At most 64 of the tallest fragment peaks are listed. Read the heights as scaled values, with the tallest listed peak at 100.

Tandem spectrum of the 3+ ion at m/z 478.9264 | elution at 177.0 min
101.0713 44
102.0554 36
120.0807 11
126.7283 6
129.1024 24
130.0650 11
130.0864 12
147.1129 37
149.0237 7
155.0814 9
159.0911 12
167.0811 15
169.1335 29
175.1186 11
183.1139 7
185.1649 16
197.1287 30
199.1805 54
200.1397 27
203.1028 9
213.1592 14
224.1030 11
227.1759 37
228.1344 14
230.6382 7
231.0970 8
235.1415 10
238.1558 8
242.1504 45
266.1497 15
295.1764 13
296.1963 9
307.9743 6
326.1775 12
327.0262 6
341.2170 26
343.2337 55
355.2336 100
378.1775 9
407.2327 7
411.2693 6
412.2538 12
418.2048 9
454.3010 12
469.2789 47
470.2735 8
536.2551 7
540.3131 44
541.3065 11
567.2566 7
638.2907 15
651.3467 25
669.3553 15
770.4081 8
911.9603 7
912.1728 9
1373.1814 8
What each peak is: 147.1129 -> y1+ | 343.2337 -> y3+ | 567.2566 -> y5+ | 638.2907 -> y6+ | 227.1759 -> b2+ | 355.2336 -> b3+ | 454.3010 -> b4+ | 129.1024 -> y1-H2O+ | 130.0864 -> y1-NH3+ | 412.2538 -> y4-H3PO4+ | 469.2789 -> y5-H3PO4+ | 235.1415 -> y5-H3PO4++ | 540.3131 -> y6-H3PO4+ | 669.3553 -> y7-H3PO4+ | 770.4081 -> y8-H3PO4+ | 199.1805 -> a2+ | 169.1335 -> int PV-CO | 185.1649 -> int VL-CO | 197.1287 -> int PV | 200.1397 -> int QV-CO | 203.1028 -> int TE-CO | 213.1592 -> int VL | 228.1344 -> int QV | 231.0970 -> int TE | 242.1504 -> int LQ | 341.2170 -> int LQV | 101.0713 -> imm. Q | 102.0554 -> imm. E
Proposed peptide: ILQVLTEAGS(+79.97)PVK 99%
Modifications: phosphorylation on S10
Theoretical neutral mass: 1433.7531 Da
Precursor error: +3.0 ppm
Share of listed intensity explained: 74%
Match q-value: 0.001
Taxon: Homo sapiens
Neutral mass: 1433.757 Da

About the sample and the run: Sample source (organism): Homo sapiens. The sample: health: multiple myeloma; strain: MM.1S; extract: phosphopeptide enrichment (Fe3+-IMAC). Proteolysis: trypsin. The peptide ions were fragmented by HCD; the mass spectrometer was Q Exactive Plus.